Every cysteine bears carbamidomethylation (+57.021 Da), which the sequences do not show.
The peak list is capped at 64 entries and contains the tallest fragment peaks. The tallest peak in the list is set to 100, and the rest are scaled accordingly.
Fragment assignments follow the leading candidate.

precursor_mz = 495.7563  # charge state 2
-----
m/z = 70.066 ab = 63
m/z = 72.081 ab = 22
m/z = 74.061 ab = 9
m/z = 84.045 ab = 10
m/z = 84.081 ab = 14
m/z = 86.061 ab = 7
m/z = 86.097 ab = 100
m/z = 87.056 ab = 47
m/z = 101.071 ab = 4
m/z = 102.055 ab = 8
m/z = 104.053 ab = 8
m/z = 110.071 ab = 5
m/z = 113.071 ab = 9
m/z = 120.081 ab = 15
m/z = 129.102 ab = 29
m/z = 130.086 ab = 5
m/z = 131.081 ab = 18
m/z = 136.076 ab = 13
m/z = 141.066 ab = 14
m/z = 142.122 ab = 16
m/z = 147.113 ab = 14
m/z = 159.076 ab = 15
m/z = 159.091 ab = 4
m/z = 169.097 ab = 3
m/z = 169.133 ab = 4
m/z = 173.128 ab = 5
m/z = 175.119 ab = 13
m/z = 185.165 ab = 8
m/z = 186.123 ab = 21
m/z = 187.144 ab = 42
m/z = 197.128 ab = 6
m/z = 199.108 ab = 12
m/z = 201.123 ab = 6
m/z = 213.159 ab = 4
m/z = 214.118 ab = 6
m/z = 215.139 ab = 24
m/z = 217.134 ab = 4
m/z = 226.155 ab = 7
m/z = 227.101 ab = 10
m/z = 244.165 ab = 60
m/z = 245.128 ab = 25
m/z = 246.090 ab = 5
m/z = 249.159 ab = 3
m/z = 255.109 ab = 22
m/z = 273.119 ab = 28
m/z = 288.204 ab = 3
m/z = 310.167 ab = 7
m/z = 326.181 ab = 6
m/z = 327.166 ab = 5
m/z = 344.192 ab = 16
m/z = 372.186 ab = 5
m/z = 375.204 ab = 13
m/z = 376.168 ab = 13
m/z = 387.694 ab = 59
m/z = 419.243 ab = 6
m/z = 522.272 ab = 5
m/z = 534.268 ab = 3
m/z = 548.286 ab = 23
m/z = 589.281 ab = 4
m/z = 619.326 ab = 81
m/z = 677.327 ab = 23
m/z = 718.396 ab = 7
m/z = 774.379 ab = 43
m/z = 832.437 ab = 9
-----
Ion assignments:
m/z 70.066: immonium P
m/z 72.081: immonium V
m/z 74.061: immonium T
m/z 84.081: immonium K-17
m/z 87.056: immonium N
m/z 104.053: immonium M
m/z 120.081: immonium F
m/z 129.102: y1-18
m/z 130.086: y1-17
m/z 131.081: a2
m/z 141.066: b2-18
m/z 147.113: y1
m/z 159.076: b2
m/z 226.155: y2-18
m/z 244.165: y2
m/z 255.109: b3-18
m/z 273.119: b3
m/z 310.167: y5(2+)
m/z 344.192: a4
m/z 372.186: b4
m/z 375.204: y3
m/z 376.168: int. PFM
m/z 522.272: y4
m/z 619.326: y5
m/z 718.396: y6
m/z 832.437: y7
Top candidate: GTNVPFMPK, 99%
PTMs: none
Calculated mass: 989.5004 Da
Mass error: -2.4 ppm
Matched intensity: 50%
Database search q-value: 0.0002
Source protein: Uncharacterized protein (NEZAVI_LOCUS11039, A0A9P0MP64)
Residues: 3060-3068
Protein's organism: Nezara viridula
Neutral mass: 989.498 Da
Order taken from the database: G1-T2

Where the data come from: The material is from Nezara viridula. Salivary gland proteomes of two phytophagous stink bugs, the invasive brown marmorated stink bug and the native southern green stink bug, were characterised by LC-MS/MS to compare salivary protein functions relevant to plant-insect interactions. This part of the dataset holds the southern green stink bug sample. The sample: material: salivary glands; sex and stage: mature female; extract: soluble protein extract, trypsin digest. Digestion was done with trypsin. Spectrometer: Q Exactive Plus.